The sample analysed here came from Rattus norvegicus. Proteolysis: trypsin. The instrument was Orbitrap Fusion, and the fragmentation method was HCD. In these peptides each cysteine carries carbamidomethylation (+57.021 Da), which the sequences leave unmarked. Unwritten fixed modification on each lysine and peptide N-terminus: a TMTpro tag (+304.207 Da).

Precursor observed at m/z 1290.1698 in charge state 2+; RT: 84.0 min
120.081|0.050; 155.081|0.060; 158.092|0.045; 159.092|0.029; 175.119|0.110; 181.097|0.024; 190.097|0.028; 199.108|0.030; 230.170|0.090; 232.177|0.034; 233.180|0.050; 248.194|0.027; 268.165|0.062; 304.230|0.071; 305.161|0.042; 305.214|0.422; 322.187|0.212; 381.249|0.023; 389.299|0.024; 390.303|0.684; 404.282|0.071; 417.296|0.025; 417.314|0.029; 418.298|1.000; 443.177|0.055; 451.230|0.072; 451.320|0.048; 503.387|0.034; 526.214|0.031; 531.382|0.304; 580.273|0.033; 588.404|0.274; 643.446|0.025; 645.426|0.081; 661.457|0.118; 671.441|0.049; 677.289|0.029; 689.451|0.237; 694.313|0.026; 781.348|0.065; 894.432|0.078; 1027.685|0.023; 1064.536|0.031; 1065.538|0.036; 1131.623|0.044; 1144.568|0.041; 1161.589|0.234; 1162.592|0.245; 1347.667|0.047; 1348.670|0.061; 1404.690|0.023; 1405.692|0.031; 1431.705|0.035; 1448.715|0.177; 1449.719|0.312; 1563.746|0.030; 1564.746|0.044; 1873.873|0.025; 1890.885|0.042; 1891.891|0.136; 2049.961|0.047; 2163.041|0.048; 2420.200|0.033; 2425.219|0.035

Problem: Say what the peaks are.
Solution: 418.298 [b1], 390.303 [a1], 305.214 [tag ion], 1449.719 [y12 13C], 531.382 [b2], 588.404 [b3], 1162.592 [y10 13C], 689.451 [b4], 1161.589 [y10], 322.187 [y2], 1448.715 [y12], 661.457 [a4], 175.119 [y1], 894.432 [y7], 451.230 [y3], 781.348 [y6], 268.165 [int. PGI], 1348.670 [y11 13C], 155.081 [int. PG], 443.177 [int. PTED], 120.081 [imm(F)], 671.441 [b4-H2O], 1347.667 [y11], 158.092 [y1-NH3], 1564.746 [y13 13C], 1131.623 [b8], 1890.885 [y16], 305.161 [y2-NH3], 1144.568 [y10-NH3], 1065.538 [y9 13C], 503.387 [a2], 580.273 [y4], 1064.536 [y9], 1563.746 [y13], 199.108 [int. TP], 677.289 [y5-NH3], 159.092 [imm(W)], 694.313 [y5], 1873.873 [y16-NH3], 181.097 [int. TP-H2O], 381.249 [int. PGIL]

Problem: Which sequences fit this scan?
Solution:
1. ILGTPTEDTWPGILSNEEFR - 0.99

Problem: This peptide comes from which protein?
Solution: Cyclin-dependent kinase 16 (Cdk16, Q63686), residues 377 to 396 (other genes whose proteins hold it: 1).